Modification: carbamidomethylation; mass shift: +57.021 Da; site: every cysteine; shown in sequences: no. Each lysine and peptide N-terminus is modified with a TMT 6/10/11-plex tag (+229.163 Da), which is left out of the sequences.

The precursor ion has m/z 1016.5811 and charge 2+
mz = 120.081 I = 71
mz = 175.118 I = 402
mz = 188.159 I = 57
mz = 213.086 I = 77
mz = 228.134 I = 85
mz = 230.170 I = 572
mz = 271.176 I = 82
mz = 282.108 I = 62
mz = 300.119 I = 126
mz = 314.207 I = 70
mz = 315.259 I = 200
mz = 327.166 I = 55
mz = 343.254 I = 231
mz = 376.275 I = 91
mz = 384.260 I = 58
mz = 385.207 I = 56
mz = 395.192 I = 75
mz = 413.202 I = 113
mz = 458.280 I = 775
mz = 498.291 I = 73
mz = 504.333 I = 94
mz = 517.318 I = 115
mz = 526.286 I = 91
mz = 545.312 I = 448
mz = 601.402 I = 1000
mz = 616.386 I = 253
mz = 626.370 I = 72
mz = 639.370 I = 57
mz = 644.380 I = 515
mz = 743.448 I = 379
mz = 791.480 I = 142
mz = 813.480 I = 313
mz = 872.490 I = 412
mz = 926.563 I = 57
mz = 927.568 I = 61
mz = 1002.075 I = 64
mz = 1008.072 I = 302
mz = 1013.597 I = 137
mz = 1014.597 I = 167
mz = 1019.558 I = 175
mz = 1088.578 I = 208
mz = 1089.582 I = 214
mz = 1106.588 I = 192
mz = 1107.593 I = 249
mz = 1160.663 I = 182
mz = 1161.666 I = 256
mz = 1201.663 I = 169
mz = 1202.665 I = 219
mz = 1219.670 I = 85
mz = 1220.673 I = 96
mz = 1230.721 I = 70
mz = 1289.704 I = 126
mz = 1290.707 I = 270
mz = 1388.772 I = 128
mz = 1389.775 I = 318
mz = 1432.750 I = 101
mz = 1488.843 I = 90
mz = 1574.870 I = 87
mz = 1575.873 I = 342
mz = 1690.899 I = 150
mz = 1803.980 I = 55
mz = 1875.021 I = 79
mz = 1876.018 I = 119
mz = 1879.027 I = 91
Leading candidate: LDSVVEFSIPDSLLIR
ID confidence: 99%
Mods: only the fixed ones | Monoisotopic mass: 2031.1455 Da | Mass error: +1.1 ppm | Explained intensity: 80% | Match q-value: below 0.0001 | Protein: Adenylate kinase 2, mitochondrial (AK2, A0ABI8AP21) | Residues: 124-139 | Species: Felis catus | Observed mass: 2031.148 Da
Fragment annotation: [(120.081, "imm(F)"), (175.118, "y1"), (213.086, "int PD"), (230.170, "intact tag"), (271.176, "y2-NH3"), (282.108, "int PDS-H2O"), (300.119, "int PDS"), (314.207, "int SLL"), (315.259, "a1"), (343.254, "b1"), (384.260, "y3-NH3"), (413.202, "int SIPD"), (458.280, "b2"), (498.291, "y9-H2O^2+"), (517.318, "a3"), (526.286, "int PDSLL"), (545.312, "b3"), (601.402, "y5"), (616.386, "a4"), (626.370, "b4-H2O"), (639.370, "int PDSLLI"), (644.380, "b4"), (743.448, "b5"), (813.480, "y7"), (872.490, "b6"), (926.563, "y8"), (927.568, "y8 13C"), (1008.072, "prec-NH3^2+"), (1013.597, "y9"), (1014.597, "y9 13C"), (1019.558, "b7"), (1088.578, "b8-H2O"), (1089.582, "b8-H2O 13C"), (1106.588, "b8"), (1107.593, "b8 13C"), (1160.663, "y10"), (1161.666, "y10 13C"), (1201.663, "b9-H2O"), (1202.665, "b9-H2O 13C"), (1219.670, "b9"), (1220.673, "b9 13C"), (1289.704, "y11"), (1388.772, "y12"), (1574.870, "y14")]

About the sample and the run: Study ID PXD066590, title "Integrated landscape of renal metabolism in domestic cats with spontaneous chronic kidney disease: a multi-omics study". The sample comes from Felis catus. Experimental condition: material: kidney cortex. enzyme=trypsin. Measurements were performed with Orbitrap Fusion Lumos as the instrument.